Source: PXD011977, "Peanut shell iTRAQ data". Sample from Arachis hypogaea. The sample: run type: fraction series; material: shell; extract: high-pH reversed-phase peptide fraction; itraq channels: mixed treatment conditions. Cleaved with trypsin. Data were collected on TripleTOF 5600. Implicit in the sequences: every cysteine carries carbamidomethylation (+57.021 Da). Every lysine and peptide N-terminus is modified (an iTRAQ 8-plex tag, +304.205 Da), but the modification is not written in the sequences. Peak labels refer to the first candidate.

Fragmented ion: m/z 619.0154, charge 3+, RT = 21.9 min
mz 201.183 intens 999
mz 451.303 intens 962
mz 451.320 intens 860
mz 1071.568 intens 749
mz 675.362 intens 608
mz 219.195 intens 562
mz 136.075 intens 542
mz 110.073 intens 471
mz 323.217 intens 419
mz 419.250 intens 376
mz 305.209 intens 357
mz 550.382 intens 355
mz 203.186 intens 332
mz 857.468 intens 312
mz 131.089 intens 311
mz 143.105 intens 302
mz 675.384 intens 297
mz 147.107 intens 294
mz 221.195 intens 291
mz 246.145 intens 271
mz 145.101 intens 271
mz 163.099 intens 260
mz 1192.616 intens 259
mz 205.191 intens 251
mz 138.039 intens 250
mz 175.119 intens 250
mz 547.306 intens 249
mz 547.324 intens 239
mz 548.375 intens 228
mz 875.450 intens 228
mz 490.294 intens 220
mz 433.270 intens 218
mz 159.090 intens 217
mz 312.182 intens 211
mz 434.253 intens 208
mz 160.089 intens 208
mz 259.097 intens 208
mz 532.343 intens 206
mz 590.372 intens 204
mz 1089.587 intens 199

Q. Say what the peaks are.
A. 451.320 = y1 +K, 550.382 = y2 +V, 419.250 = b1 +N, 490.294 = b2 +A, 547.306 = b3 +G, 675.384 = b4 +Q, 1192.616 = b9, 857.468 = b6-H2O

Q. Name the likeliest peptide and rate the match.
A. NAGQLSMADIVK
Match probability: 0.99

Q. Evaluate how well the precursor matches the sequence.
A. Theoretical m/z = 619.0238, thus error = -13.5 ppm.